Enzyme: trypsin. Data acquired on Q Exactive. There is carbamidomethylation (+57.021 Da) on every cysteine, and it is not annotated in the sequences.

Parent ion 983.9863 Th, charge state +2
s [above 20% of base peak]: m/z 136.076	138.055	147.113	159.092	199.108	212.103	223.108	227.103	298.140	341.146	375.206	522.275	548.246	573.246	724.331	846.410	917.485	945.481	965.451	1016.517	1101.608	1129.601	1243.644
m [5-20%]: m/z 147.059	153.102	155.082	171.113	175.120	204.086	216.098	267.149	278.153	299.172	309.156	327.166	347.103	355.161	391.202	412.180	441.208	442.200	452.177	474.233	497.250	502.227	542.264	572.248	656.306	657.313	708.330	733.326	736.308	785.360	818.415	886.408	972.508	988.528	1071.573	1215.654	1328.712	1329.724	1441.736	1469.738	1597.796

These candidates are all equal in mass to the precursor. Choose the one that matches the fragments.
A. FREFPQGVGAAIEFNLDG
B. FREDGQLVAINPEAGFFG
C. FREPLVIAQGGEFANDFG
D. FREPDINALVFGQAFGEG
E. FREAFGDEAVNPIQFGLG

Answer: B, FREDGQLVAINPEAGFFG.

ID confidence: very high
Matched peaks: y2+ at 223.108 | y7+ at 724.331 | b4+ at 548.246 | b6+ at 733.326 | b7+ at 846.410 | b8+ at 945.481 | b9+ at 1016.517 | b10+ at 1129.601 | b11+ at 1243.644 | b13+ at 1469.738 | b15+ at 1597.796 | a7+ at 818.415 | a8+ at 917.485 | a9+ at 988.528 | a10+ at 1101.608 | a11+ at 1215.654 | a13+ at 1441.736 | internal PEA at 298.140 | internal GQL at 299.172 | internal NPE at 341.146 | internal PEAG at 355.161 | internal NPEA at 412.180 | internal PEAGF at 502.227